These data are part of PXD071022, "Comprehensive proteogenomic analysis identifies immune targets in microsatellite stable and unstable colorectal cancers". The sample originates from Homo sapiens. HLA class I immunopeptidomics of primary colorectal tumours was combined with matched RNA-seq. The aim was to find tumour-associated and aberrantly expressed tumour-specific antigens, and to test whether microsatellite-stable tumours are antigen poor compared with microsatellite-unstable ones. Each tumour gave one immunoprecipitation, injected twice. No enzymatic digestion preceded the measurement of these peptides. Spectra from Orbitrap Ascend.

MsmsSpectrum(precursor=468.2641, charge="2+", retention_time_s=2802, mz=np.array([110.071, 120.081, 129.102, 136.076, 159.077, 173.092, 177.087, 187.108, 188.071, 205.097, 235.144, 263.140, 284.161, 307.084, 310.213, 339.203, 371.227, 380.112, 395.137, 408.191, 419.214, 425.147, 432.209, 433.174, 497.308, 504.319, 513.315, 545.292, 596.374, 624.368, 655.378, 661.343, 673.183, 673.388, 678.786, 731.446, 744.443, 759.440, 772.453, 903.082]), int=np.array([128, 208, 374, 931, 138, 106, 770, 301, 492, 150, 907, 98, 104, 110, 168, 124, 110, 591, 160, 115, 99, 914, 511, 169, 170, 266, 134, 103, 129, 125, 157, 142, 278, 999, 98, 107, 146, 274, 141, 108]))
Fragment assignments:
177.09  y2
432.21  y5
545.29  y6
673.39  y7
772.45  y8
263.14  b2
504.32  b4
759.44  b7
159.08  y2-H2O
655.38  y7-H2O
235.14  a2
731.45  a7
136.08  imm Y
Suggested sequence: YVKLPSASA, probability 0.99
Mods: none | Calculated mass: 934.5124 Da | Error: +1.4 ppm | Intensity explained: 48% | Bonds covered: 5 of 8 | Protein's organism: Homo sapiens | Neutral mass: 934.514 Da | Order taken from the database: P5-A7, S8-A9